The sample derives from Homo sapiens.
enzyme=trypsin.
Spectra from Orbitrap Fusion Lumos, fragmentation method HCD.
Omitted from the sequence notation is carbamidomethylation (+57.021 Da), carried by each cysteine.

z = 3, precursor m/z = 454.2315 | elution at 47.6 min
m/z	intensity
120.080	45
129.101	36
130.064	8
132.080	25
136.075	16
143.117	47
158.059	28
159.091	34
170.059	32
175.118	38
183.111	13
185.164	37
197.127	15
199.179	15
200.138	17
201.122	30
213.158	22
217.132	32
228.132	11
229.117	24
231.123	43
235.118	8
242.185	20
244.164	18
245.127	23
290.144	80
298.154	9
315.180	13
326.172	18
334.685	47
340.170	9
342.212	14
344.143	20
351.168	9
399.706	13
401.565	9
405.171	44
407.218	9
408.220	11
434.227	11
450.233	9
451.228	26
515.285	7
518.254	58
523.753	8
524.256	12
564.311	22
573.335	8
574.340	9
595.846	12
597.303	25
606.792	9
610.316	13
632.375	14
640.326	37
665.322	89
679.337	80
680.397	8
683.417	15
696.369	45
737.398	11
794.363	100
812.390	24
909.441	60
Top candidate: WKHPFFLDDR - 99%
Modifications: none | Calculated mass: 1359.6724 Da | Precursor error: +0.2 ppm | Backbone bonds with an ion: 8 of 9 | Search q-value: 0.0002 | Protein match: Acid ceramidase (ASAH1, Q13510) | Protein positions: 324-333 | Organism: Homo sapiens | Order not shown by the fragments: W1-K2
Peak labels:
120.080 → imm(F)
159.091 → imm(W)
175.118 → y1
290.144 → y2
298.154 → b2-NH3
315.180 → b2
340.170 → b5-NH3++
405.171 → y3
434.227 → b3-H2O
518.254 → y4
523.753 → y8++
665.322 → y5
679.337 → b5-NH3
812.390 → y6
909.441 → y7
Probably mixed in: IDDIFER (2+), giving b2 229.117, b3 344.143, y3 451.228, y4 564.311, y6 794.363